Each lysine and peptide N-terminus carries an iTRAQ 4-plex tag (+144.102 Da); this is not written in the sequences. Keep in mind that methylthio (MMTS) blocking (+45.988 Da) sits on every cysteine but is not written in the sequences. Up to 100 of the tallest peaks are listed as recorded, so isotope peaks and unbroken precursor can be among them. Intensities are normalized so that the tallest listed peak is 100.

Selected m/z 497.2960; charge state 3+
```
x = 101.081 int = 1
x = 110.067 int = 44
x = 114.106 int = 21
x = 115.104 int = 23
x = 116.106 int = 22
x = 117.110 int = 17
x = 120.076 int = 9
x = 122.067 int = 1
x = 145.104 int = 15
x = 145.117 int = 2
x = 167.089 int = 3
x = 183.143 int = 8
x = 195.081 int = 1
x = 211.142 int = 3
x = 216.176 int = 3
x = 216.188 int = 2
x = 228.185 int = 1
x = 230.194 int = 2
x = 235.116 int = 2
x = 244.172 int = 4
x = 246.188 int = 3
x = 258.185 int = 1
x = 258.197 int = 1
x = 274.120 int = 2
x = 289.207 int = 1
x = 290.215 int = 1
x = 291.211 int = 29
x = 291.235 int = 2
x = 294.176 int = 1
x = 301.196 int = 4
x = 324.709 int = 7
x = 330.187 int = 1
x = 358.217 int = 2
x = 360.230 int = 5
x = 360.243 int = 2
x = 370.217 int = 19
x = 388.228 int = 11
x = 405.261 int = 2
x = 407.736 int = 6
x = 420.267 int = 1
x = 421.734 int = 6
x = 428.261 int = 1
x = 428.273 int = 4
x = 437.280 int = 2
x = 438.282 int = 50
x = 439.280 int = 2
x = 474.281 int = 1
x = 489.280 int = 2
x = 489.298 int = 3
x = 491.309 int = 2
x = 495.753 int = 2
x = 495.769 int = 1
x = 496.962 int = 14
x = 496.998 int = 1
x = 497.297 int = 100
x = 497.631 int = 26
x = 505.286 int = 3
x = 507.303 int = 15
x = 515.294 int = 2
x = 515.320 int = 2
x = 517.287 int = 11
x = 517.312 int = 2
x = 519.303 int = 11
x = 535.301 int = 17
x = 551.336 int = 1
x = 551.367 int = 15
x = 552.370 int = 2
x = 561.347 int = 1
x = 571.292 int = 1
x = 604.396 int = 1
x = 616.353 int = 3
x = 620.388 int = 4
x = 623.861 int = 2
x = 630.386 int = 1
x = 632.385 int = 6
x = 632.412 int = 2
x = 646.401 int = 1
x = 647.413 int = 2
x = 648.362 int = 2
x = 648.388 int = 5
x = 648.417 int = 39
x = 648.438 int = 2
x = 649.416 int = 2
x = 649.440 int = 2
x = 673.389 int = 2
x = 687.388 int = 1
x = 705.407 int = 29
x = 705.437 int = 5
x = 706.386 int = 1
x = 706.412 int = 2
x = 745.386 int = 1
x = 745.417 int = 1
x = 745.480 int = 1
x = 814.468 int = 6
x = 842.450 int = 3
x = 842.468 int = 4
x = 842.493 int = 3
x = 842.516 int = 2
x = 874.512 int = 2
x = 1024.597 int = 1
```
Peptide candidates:
1) VGSFLGHPIFK (confidence 0.99)
Theoretical neutral mass: 1488.8697 Da; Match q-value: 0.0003; Measured neutral mass: 1488.866 Da
Annotated peaks: 114.106 is reporter | 115.104 is reporter | 116.106 is reporter | 117.110 is reporter | 211.142 is PI internal | 235.116 is HP internal | 244.172 is b1 | 291.211 is y1 | 301.196 is b2 | 324.709 is y4(2+) | 360.243 is a3 | 370.217 is b3-H2O | 388.228 is b3 | 421.734 is b7(2+) | 438.282 is y2 | 497.297 is prec(3+) | 497.631 is prec(3+) isotope | 507.303 is a4 | 517.287 is b4-H2O | 535.301 is b4 | 551.367 is y3 | 552.370 is y3 isotope | 620.388 is a5 | 623.861 is y10(2+) | 648.388 is b5 | 648.417 is y4 | 649.416 is y4 isotope | 687.388 is b6-H2O | 705.407 is b6 | 706.412 is b6 isotope | 814.468 is a7 | 842.468 is b7 | 842.493 is y6

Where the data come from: The sample analysed here came from Arabidopsis thaliana. The study searched for proteins downstream of the ubiquitin-conjugating enzyme PHO2 in Arabidopsis roots. It used iTRAQ-labelled quantitative membrane proteomics, comparing wild type and the pho2 mutant under two phosphate growth conditions, with SCX-fractionated replicate sets. Conditions of this sample: material: root; fraction: SCX fraction 48. Proteins were proteolysed with trypsin. For these measurements the instrument was TripleTOF 5600.